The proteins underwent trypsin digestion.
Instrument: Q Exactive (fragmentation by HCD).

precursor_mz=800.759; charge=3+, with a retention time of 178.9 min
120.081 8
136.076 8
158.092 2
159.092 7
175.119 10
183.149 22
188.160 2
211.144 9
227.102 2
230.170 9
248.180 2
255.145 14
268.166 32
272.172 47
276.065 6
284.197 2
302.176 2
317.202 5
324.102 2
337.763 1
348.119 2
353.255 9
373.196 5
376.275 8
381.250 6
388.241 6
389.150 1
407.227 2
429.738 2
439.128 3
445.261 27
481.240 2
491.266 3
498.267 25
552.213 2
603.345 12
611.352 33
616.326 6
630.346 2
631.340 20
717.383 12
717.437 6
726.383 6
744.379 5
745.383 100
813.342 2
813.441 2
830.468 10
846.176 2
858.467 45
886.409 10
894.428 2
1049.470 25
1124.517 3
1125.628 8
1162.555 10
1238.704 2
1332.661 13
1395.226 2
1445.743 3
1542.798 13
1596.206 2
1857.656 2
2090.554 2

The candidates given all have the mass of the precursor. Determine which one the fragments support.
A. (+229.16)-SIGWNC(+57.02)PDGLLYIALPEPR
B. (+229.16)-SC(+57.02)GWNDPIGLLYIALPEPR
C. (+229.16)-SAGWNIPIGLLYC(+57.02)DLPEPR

Option: C; peptide: (+229.16)-SAGWNIPIGLLYC(+57.02)DLPEPR. For the b and y ions, the match counts are 5 for A, 5 for B and 19 for C.

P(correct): 99%
Fragment assignments: 136.08 (imm Y); 158.09 (y1-NH3); 159.09 (imm W); 175.12 (y1); 183.15 (int IP-CO); 211.14 (int IP); 227.10 (int PE); 230.17 (intact tag); 255.15 (y2-NH3); 268.17 (int PIG); 272.17 (y2); 276.07 (int C(+57.02)D); 284.20 (int IGL); 317.20 (b1); 324.10 (int YC(+57.02)); 381.25 (int IPIG); 388.24 (b2); 389.15 (int C(+57.02)DL); 439.13 (int YC(+57.02)D); 445.26 (b3); 481.24 (y4-NH3); 498.27 (y4); 552.21 (int LYC(+57.02)D); 603.35 (a4); 611.35 (y5); 631.34 (b4); 726.38 (y6); 745.38 (b5); 830.47 (a6); 858.47 (b6); 886.41 (y7); 1049.47 (y8); 1125.63 (b9); 1162.56 (y9); 1238.70 (b10); 1332.66 (y11); 1445.74 (y12); 1542.80 (y13)